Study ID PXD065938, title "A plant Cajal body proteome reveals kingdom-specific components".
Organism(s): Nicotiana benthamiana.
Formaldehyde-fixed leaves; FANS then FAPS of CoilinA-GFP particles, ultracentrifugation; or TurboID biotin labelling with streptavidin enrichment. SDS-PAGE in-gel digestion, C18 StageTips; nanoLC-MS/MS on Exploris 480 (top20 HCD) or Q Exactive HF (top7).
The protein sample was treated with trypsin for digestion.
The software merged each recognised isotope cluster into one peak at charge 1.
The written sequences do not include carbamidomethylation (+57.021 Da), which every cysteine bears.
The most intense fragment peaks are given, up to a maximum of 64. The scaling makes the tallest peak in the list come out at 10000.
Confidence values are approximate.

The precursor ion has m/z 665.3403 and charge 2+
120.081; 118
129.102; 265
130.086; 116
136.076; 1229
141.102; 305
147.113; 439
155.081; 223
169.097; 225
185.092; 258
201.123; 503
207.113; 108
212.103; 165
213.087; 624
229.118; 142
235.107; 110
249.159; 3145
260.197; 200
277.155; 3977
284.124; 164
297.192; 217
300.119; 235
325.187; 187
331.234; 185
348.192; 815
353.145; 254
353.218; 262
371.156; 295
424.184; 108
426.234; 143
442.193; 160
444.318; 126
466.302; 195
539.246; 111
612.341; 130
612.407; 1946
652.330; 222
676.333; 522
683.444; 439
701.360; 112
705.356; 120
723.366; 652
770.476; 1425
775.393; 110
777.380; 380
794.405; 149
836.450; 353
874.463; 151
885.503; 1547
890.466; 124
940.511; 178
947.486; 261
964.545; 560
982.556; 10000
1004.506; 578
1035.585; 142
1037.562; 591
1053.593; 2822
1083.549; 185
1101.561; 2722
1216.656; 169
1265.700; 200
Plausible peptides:
1. DLPGGLTPM(+15.99)LGDK, fairly high, 90%
PTMs: oxidation on M9; Precursor error: +1.1 ppm; Intensity explained: 17%; Cleavages seen: 7 of 12; Protein: SART-1 family protein DOT2 (LOC107770048, A0AC58S7S1); Order taken from the database: D1-L2, P8-D12
Annotated peaks: 1101.56 = y11, 1037.56 = y11-CH4SO, 1004.51 = y10, 676.33 = y6, 201.12 = a2, 147.11 = y1, 777.38 = y7, 129.10 = y1-H2O, 947.49 = y9, 1083.55 = y11-H2O, 940.51 = y10-CH4SO, 229.12 = b2, 890.47 = y8, 130.09 = y1-NH3